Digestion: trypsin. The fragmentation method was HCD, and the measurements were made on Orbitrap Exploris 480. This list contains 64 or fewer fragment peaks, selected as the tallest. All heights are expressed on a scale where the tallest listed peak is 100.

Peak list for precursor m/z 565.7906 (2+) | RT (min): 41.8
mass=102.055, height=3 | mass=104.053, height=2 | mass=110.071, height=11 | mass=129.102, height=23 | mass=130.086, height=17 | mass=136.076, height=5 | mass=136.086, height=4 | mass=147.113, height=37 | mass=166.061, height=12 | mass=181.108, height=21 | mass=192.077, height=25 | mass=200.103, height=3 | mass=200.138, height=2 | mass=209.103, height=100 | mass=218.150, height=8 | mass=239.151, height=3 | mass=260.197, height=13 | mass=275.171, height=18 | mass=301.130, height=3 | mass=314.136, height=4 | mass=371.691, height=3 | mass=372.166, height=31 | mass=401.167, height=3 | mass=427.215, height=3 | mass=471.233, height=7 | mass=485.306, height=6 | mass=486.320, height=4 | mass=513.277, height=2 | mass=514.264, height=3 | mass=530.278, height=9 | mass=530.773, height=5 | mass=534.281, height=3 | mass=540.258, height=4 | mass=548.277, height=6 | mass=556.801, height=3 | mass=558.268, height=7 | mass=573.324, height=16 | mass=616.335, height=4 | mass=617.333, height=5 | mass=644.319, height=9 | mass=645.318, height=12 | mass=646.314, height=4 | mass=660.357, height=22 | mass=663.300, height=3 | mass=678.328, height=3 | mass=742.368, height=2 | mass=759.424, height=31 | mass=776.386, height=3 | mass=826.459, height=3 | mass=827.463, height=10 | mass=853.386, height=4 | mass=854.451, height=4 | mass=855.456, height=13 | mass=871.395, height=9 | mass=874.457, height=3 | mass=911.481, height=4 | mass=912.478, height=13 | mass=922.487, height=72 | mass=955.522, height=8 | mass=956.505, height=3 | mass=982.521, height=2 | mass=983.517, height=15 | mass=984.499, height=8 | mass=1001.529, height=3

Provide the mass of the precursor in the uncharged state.
Neutral mass = 2 × (m/z − 1.00728) = 1129.567 Da.

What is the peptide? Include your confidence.
AHYVSPSEIK
Match confidence: high, 90%
Alternatives: none

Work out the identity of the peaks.
E immonium (102.055) | H immonium (110.071) | y1-H2O (129.102) | y1-NH3 (130.086) | Y immonium (136.076) | y1 (147.113) | a2 (181.108) | b2 (209.103) | y2 (260.197) | int HY (301.130) | int PSE (314.136) | b3 (372.166) | int SPSE (401.167) | b4 (471.233) | y9++ (530.278) | b5-H2O (540.258) | b5 (558.268) | y5 (573.324) | y6 (660.357) | y7 (759.424) | b8-H2O (853.386) | b8 (871.395) | y8 (922.487)
Likely co-fragmented peptide: VREQMPIGAK/2 at m/z 564.81, with y2 (218.150) | y3 (275.171) | y5 (485.306) | b4 (513.277) | b5 (644.319) | b7 (854.451) | b8 (911.481)